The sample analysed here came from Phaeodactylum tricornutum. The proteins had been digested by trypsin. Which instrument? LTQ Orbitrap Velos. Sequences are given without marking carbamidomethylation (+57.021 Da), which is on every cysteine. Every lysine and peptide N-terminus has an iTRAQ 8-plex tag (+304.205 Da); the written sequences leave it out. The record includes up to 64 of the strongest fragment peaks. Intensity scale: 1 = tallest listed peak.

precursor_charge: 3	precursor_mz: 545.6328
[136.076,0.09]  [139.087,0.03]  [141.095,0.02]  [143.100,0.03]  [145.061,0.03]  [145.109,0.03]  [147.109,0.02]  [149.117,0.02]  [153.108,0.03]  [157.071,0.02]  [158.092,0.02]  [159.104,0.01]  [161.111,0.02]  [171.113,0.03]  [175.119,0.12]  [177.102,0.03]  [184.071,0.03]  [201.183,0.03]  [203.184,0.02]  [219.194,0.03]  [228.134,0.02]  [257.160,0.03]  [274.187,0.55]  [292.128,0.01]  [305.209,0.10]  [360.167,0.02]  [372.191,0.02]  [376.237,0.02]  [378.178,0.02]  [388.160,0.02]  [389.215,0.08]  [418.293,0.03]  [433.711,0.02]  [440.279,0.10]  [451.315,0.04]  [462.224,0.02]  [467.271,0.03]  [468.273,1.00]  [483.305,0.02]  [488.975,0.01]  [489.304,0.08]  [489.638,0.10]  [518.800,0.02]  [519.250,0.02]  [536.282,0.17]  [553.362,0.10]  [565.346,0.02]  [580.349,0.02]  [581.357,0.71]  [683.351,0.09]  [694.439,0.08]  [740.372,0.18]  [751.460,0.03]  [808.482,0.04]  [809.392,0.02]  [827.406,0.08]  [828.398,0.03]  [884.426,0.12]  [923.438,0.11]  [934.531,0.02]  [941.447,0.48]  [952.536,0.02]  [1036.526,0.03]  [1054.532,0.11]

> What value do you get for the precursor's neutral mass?
The m/z less the proton mass (1.00728), all multiplied by 3, is 1633.877 Da.

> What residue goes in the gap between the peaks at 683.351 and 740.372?
The two peaks differ by 57.021; this matches glycine (G), residue mass 57.021.

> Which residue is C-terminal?
It is arginine (R).

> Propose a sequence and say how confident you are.
YILGGSGFFDVR
ID confidence: very strong

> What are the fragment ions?
136.076 -> immonium Y, 145.061 -> int(GS), 158.092 -> y1-NH3, 171.113 -> int(LG), 175.119 -> y1, 228.134 -> int(LGG), 257.160 -> y2-NH3, 274.187 -> y2, 292.128 -> int(SGF), 372.191 -> y3-NH3, 389.215 -> y3, 433.711 -> y8-H2O++, 440.279 -> a1, 462.224 -> y9-H2O++, 468.273 -> b1, 519.250 -> y4-NH3, 536.282 -> y4, 553.362 -> a2, 581.357 -> b2, 683.351 -> y5, 694.439 -> b3, 740.372 -> y6, 751.460 -> b4, 808.482 -> b5, 809.392 -> y7-H2O, 827.406 -> y7, 884.426 -> y8, 923.438 -> y9-H2O, 934.531 -> b7-H2O, 941.447 -> y9, 952.536 -> b7, 1036.526 -> y10-H2O, 1054.532 -> y10

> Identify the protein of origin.
acireductone dioxygenase (Fe(2+)-requiring) (PTTT1_LOCUS5094, A0A8J9WZ77), residues 22 to 33.